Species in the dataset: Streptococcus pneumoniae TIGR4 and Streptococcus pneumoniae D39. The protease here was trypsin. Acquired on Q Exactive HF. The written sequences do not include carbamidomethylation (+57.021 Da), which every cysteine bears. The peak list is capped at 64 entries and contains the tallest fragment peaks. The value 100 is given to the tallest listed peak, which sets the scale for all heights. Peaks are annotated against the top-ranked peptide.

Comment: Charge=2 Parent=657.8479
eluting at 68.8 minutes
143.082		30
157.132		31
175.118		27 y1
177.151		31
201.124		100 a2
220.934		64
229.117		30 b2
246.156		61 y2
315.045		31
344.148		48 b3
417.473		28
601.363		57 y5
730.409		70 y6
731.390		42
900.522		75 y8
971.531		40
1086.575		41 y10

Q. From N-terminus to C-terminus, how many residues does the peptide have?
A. It has 12 residues.

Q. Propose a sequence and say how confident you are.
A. VEDAGLEILEAR 99%

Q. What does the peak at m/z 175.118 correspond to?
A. You are looking at y1 at m/z 175.118, which corresponds to the last residue (R), charge 1+.

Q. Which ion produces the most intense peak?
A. The signal at m/z 201.124 corresponds to a2, namely the first 2 residues (VE), charge 1+, minus CO.

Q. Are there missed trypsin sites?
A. No.

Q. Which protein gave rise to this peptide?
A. Band 7 domain-containing protein (SPD_1962, A0A0H2ZQD8, Streptococcus pneumoniae), residues 239 to 250.